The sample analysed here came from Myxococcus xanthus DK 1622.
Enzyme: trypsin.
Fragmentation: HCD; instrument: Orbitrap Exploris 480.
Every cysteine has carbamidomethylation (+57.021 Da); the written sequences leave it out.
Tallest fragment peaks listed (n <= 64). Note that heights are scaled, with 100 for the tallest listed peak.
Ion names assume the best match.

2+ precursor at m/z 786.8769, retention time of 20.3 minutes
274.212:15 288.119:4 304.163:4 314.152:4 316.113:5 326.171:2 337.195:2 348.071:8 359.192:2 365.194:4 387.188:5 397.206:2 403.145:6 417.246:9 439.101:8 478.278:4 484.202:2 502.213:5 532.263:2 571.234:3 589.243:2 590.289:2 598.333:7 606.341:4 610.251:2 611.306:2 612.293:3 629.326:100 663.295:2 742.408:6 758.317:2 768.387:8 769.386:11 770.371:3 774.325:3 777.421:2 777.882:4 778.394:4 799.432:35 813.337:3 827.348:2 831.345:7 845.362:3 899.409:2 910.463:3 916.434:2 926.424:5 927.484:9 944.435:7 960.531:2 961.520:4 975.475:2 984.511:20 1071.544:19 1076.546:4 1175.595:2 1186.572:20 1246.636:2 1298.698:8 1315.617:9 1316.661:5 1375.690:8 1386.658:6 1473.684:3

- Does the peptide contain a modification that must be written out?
  The answer is no.

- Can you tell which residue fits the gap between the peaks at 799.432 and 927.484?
  Difference 128.052, in line with glutamine (Q) (residue mass 128.059).

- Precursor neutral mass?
  Neutral mass = 2 × (m/z − 1.00728) = 1571.739 Da.

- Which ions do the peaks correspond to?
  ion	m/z
y2+	304.163
y3+	417.246
y5+	629.326
y6+	742.408
y7+	799.432
y8+	927.484
y9+	984.511
y10+	1071.544
y11+	1186.572
y12+	1315.617
y13+	1386.658
y14+	1473.684
b4+	387.188
b5+	502.213
b6+	589.243
b8+	774.325
b9+	831.345
b10+	944.435
y5-H2O+	611.306
y5-NH3+	612.293
y8-NH3+	910.463
b5-H2O+	484.202
b6-H2O+	571.234
b9-H2O+	813.337
b10-H2O+	926.424
a4+	359.192
a10+	916.434
parent-H2O++	777.882
internal SAE	288.119
internal AED	316.113
internal IPD	326.171
internal SAED	403.145

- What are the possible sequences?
  1) VSAEDSGQGIPDLER 99%

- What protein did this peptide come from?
  Serine/threonine protein kinase (MXAN_2750, Q1D8Q6), residues 97 to 111.

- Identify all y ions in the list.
  y2, y3, y5, y6, y7, y8, y9, y10, y11, y12, y13 and y14.

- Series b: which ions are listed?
  b4, b5, b6, b8, b9 and b10.